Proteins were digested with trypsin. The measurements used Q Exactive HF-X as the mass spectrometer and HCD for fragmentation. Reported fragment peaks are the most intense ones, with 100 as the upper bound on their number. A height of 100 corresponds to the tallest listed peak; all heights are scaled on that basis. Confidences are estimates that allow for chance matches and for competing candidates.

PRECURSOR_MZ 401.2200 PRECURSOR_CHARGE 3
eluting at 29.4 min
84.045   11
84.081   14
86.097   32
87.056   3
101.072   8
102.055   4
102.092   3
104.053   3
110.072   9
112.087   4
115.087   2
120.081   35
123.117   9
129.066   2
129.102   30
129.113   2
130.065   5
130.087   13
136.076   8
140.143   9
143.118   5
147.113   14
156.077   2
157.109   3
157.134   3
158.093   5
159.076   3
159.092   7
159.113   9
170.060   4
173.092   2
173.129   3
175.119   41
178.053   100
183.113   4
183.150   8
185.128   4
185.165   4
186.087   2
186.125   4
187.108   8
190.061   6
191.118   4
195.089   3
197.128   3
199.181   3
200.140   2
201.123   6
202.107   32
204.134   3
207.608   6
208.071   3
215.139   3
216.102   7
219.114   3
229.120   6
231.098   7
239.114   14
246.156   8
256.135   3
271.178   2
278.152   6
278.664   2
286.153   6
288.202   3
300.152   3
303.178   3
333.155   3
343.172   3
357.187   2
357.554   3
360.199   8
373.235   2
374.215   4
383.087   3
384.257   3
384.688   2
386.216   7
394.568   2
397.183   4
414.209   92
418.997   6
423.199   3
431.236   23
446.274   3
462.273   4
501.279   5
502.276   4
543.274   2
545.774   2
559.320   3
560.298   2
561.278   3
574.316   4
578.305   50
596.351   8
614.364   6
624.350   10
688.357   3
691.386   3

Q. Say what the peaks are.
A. y1 +R (175.119) | y2 +A (246.156) | y3 +N (360.199) | y4 +A (431.236) | y5 +F (578.305) | y6 +L (691.386) | b2 +RE (286.153) | b3 +Q (414.209) | b3++ (207.608) | b4++ +P (256.135) | b5 +L (624.350) | y1-H2O (157.109) | y1-NH3 (158.093) | y3-NH3 (343.172) | y5-NH3 (561.278) | b3-NH3 (397.183) | a1 (129.113) | a5 (596.351) | int(FAN) (333.155) | imm E-H2O (84.045) | imm L/I (86.097) | imm N (87.056) | imm Q (101.072) | imm E (102.055) | imm R-NH3 (112.087) | imm F (120.081)

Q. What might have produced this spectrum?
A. REQPLFANAR
Conf.: firm
Other contenders: none

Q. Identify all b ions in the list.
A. b2, b3, b4 and b5.

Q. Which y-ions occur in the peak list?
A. y1, y2, y3, y4, y5 and y6.